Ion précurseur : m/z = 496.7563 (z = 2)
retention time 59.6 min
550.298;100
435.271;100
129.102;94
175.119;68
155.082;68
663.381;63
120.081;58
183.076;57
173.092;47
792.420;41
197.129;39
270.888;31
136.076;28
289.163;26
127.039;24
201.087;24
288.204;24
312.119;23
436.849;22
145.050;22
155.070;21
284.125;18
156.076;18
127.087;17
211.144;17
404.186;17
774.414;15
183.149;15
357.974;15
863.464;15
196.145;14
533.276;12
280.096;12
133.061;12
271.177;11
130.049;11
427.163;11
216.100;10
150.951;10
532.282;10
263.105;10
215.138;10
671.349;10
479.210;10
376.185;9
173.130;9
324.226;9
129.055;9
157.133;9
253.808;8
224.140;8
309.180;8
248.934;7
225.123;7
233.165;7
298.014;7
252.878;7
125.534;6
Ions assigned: y1 = 175.119 | y2 = 288.204 | y3 = 435.271 | y4 = 550.298 | y5 = 663.381 | y6 = 792.420 | y7 = 863.464 | b2 = 201.087 | y2-NH3 = 271.177 | y4-H2O = 532.282 | y4-NH3 = 533.276 | y6-H2O = 774.414 | b2-H2O = 183.076 | b3-H2O = 312.119 | a2 = 173.092 | int DF = 263.105 | int LDF = 376.185 | F immonium = 120.081
Plausible peptides:
- EAELDFIR (99%)
Chemical formula: C44H69N11O15 | Theoretical neutral mass: 991.4975 Da | Mass error: +0.6 ppm | Intensity explained: 49% | Bonds covered: 7 of 7 | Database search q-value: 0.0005 | Protein: Major vault protein (PTSG_09266, F2UN76) | Residues: 759-766 | Observed mass: 991.498 Da

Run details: Enzyme: trypsin.